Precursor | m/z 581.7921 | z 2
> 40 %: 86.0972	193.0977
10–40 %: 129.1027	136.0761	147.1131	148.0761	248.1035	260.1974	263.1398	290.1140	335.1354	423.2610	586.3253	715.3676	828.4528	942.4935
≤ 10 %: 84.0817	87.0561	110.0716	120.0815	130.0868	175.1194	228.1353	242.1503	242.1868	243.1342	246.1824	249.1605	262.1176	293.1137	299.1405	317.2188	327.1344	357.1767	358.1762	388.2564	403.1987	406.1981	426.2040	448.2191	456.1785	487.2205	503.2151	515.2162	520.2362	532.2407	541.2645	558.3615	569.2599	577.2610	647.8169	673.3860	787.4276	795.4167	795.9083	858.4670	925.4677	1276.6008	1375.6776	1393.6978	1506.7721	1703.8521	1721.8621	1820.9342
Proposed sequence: (+57.02)-YNLEYYLK 0.90
Theoretical neutral mass: 1161.5706 Da; Mass error: -0.8 ppm; Bonds covered: 7 of 7; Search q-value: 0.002; Species: Sordaria macrospora; Precursor neutral mass: 1161.570 Da; Order taken from the database: none
What each peak is:
- 84.08: imm(K-NH3)
- 86.10: imm(L/I)
- 87.06: imm(N)
- 129.10: y1-H2O
- 130.09: y1-NH3
- 136.08: imm(Y)
- 147.11: y1
- 193.10: a1
- 228.14: internal-NL
- 242.19: y2-H2O
- 243.13: internal-LE
- 260.20: y2
- 293.11: internal-EY
- 299.14: internal-YY-CO
- 327.13: internal-YY
- 335.14: b2
- 357.18: internal-NLE
- 406.20: internal-LEY
- 423.26: y3
- 448.22: b3
- 456.18: internal-EYY
- 569.26: internal-LEYY
- 577.26: b4
- 586.33: y4
- 715.37: y5
- 828.45: y6
- 925.47: y7-NH3
- 942.49: y7

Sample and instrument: The sample comes from Sordaria macrospora. The sample: material: mycelium; medium: Sordaria Westergaard's medium with 50 nM biotin and 40 mg/L arginine; time: 4 days growth; treatment: biotin boost 10 µM, 30 min; extract: biotin affinity purification (Strep-Tactin). The enzyme used for digestion was trypsin. Acquisition was done on Q Exactive HF. Where isotope peaks gave a fragment's charge, it was converted to its singly charged m/z.